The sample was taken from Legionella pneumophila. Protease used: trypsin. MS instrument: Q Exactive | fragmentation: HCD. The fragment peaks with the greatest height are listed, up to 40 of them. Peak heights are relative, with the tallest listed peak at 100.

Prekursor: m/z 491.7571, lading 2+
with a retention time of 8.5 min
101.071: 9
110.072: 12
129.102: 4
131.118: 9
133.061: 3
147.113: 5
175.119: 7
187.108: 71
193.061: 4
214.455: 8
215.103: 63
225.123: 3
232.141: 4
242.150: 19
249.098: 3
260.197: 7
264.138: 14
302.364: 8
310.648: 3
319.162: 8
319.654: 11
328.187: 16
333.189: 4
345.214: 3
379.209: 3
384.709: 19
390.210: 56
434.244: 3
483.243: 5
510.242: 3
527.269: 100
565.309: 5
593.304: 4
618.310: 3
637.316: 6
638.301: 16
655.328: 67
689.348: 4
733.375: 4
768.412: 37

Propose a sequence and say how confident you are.
DVIQHGTGR
How sure: near certain
Next best: nothing close

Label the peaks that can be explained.
imm Q at 101.071; imm H at 110.072; y1 at 175.119; a2 at 187.108; b2 at 215.103; y2 at 232.141; int IQ at 242.150; y5 2+ at 264.138; y6-H2O 2+ at 319.162; y6-NH3 2+ at 319.654; b3 at 328.187; y3 at 333.189; int IQH at 379.209; y7 2+ at 384.709; y4 at 390.210; y8 2+ at 434.244; prec-NH3 2+ at 483.243; y5-NH3 at 510.242; y5 at 527.269; a5 at 565.309; b5 at 593.304; y6-H2O at 637.316; y6-NH3 at 638.301; y6 at 655.328; y7 at 768.412

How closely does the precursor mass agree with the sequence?
Using the theoretical m/z of 491.7569, one obtains an error of +0.5 ppm.

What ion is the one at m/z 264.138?
The peak at m/z 264.138 comes from y5 2+, that is, the last 5 residues (HGTGR), charge 2+.